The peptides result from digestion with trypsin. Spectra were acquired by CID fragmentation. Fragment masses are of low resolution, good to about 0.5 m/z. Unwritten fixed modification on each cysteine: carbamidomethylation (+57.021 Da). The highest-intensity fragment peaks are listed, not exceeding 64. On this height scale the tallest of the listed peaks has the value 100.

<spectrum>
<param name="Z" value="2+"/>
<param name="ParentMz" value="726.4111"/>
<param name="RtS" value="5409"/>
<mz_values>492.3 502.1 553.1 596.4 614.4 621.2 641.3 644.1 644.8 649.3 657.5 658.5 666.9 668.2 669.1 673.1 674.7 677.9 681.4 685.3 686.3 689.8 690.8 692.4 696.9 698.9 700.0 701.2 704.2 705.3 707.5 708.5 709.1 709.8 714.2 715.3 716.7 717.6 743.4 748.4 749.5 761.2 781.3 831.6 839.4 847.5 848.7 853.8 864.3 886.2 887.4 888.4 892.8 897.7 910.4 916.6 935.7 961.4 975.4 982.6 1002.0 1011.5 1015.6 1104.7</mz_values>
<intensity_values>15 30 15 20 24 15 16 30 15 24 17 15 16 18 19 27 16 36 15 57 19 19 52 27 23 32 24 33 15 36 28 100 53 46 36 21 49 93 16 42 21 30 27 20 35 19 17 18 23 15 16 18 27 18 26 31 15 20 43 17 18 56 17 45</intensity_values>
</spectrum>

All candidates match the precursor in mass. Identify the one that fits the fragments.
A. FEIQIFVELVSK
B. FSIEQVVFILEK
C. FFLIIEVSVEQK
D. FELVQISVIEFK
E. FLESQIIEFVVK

Selected: B, FSIEQVVFILEK.

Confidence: 0.99
What each peak is:
502.1 → y4
649.3 → y5
748.4 → y6
847.5 → y7
975.4 → y8
1104.7 → y9
704.2 → b6
717.6 → parent-H2O++
749.5 → y6 13C